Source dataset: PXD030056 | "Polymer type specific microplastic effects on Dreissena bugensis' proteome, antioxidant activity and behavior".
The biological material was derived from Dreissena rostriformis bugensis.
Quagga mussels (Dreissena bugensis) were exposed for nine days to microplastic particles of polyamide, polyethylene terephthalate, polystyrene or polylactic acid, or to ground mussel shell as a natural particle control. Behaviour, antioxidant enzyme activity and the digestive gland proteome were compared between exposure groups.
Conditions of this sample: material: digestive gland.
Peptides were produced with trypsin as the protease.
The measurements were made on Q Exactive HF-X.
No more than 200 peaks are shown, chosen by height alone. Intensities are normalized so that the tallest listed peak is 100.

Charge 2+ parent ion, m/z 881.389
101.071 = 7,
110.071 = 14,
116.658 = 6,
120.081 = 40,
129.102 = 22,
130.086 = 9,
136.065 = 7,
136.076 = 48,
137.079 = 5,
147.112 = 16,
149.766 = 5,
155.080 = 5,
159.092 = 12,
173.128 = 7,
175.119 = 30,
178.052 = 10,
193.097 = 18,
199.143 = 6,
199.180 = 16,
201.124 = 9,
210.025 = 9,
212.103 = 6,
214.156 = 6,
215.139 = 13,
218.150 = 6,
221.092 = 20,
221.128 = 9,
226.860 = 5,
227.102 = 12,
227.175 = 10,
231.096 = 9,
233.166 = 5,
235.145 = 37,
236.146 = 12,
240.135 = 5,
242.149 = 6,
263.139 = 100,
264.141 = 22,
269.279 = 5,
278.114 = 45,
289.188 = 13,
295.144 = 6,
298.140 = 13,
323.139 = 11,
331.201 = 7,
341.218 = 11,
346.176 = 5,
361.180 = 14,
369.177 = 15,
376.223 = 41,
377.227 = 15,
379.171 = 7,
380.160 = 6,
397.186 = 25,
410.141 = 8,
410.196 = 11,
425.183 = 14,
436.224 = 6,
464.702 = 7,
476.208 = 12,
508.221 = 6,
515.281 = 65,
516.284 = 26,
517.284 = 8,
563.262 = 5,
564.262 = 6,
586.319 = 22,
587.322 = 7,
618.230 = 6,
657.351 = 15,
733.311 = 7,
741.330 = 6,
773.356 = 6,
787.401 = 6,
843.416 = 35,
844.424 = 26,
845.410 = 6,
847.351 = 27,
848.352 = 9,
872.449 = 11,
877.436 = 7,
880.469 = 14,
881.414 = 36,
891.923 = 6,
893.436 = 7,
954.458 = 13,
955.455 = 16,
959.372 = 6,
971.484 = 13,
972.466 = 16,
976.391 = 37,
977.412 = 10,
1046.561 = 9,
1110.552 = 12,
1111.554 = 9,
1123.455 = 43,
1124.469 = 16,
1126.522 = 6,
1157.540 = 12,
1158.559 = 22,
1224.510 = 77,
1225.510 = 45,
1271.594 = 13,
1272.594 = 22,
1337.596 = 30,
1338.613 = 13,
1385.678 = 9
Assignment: GYGFITFENQEDADR
Estimated probability: 0.99
Other contenders: none found
Modified residues: none
Molecular formula: C77H108N20O28
Calculated mass: 1760.7642 Da
Matched intensity: 33%
Backbone bonds with an ion: 12 of 14
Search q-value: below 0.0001
Assigned peaks: 101.071 [imm(Q)]; 120.081 [imm(F)]; 136.076 [imm(Y)]; 137.079 [imm(Y) M+1]; 175.119 [y1]; 193.097 [a2]; 221.092 [b2]; 278.114 [b3]; 361.180 [y3]; 397.186 [a4]; 425.183 [b4]; 476.208 [y4]; 733.311 [y6]; 847.351 [y7]; 848.352 [y7 M+1]; 959.372 [y8-NH3]; 976.391 [y8]; 1123.455 [y9]; 1157.540 [b10]; 1224.510 [y10]; 1225.510 [y10 M+1]; 1337.596 [y11]